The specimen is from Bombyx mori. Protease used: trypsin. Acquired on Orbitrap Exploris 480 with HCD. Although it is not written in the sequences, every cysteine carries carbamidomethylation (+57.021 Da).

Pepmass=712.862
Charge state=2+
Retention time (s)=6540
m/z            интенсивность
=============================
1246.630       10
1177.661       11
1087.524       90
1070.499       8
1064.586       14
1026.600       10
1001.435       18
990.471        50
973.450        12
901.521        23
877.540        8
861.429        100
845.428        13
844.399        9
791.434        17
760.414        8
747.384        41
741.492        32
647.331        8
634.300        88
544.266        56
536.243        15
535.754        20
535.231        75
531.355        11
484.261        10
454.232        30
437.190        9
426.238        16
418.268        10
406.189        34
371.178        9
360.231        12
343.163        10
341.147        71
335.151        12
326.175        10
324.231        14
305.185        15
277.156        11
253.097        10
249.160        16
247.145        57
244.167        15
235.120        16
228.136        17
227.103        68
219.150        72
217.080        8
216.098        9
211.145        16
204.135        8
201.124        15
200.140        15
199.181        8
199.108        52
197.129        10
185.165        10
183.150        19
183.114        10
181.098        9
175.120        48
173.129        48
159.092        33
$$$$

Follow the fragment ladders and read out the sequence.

At charge 2+, a precursor m/z of 712.862 gives a neutral mass of 1423.709 Da.

y fragments, read from the C-terminus, starting with one water and one proton (19.018):
y1 175.120: +156.102 = R
y2 335.151: +160.031 = C(+57.02)
y3 406.189: +71.038 = A
y4 535.231: +129.042 = E
y5 634.300: +99.069 = V
y6 747.384: +113.084 = L/I
y7 861.429: +114.045 = N
y8 990.471: +129.042 = E
y9 1087.524: +97.053 = P
The whole peptide (MH+) lies 337.19 above the last y ion, matching residues left unassigned

Together the steps give [337.19 Da]PENLVEACR, with each open stretch written as its mass. Leu and Ile weigh the same, so both are written L.

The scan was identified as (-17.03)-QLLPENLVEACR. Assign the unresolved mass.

The gap of 337.19 is (-17.03)-QLL, calculated 337.200.
Peptide mass: 1423.713 Da (calculated).

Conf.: 0.99
Fragment assignments: y1+ at 175.120; y2+ at 335.151; y3+ at 406.189; y4+ at 535.231; y5+ at 634.300; y6+ at 747.384; y7+ at 861.429; y8+ at 990.471; y9+ at 1087.524; y9++ at 544.266; b7+ at 791.434; y7-NH3+ at 844.399; y8-NH3+ at 973.450; y9-NH3+ at 1070.499; y9-NH3++ at 535.754; a2+ at 197.129; int(LP-CO) at 183.150; int(PE-CO) at 199.108; int(NL-CO) at 200.140; int(LP) at 211.145; int(PE) at 227.103; int(NL) at 228.136; int(LLP) at 324.231; int(PEN) at 341.147; int(LPEN) at 454.232